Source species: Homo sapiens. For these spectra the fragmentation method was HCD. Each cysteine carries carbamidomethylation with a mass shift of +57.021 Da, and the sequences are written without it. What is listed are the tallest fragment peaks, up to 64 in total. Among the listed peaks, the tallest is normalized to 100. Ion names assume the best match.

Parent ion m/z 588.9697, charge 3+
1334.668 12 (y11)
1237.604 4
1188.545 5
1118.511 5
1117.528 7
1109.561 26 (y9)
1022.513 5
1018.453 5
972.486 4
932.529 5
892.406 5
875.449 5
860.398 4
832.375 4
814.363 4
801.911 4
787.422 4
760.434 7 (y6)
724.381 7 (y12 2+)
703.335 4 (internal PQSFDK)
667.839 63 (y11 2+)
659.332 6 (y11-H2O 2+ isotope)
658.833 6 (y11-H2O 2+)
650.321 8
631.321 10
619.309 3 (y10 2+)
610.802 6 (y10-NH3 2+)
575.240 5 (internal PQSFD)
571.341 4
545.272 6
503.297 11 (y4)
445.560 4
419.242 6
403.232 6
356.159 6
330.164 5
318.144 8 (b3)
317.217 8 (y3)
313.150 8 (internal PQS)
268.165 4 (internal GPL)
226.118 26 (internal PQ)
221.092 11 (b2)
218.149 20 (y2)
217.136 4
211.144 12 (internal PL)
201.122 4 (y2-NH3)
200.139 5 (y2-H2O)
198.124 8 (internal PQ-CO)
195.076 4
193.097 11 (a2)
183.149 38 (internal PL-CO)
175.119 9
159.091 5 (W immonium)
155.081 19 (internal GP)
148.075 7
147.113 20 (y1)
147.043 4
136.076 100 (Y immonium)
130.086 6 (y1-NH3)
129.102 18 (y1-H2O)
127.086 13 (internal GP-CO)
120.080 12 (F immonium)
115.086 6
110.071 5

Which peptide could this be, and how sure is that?
YGPLPQSFDKEWVAK
Confidence: 0.99